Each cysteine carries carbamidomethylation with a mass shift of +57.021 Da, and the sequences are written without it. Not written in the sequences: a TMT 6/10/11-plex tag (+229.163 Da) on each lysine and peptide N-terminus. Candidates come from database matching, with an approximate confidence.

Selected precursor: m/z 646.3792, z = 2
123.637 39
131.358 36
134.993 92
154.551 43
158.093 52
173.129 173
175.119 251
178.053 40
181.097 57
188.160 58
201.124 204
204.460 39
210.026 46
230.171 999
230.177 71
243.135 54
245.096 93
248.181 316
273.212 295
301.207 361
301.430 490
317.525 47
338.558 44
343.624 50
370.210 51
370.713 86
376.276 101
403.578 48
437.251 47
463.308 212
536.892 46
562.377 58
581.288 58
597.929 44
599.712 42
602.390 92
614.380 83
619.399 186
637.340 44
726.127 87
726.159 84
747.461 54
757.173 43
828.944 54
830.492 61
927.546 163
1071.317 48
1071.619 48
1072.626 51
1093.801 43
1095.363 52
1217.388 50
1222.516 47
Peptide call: APM(+15.99)QGVSK (prob. 0.99)
Elemental formula: C50[13C]8H100N12[15N]2O16S
Calculated mass: 1290.7372 Da
Error: +5.2 ppm
Matched intensity: 43%
Taxon: Mus musculus
Peak identities:
230.171 whole tag
273.212 a1
301.207 b1
376.276 y1
463.308 y2
562.377 y3
614.380 parent-CH4SO^2
619.399 y4
747.461 y5
830.492 y6-CH4SO
927.546 y7-CH4SO

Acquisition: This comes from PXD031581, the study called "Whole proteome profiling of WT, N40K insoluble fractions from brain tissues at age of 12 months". Origin (species): Mus musculus. Recorded for this sample: run type: fraction series; material: hippocampus; time: 12 months of age; extract: RIPA-insoluble fraction (8 M urea, 2% SDS); tmt mix: wild type and N40K transgenic; fraction: 15. Proteins were proteolysed with trypsin. Peptides were fragmented with HCD and the spectra were recorded on Q Exactive HF.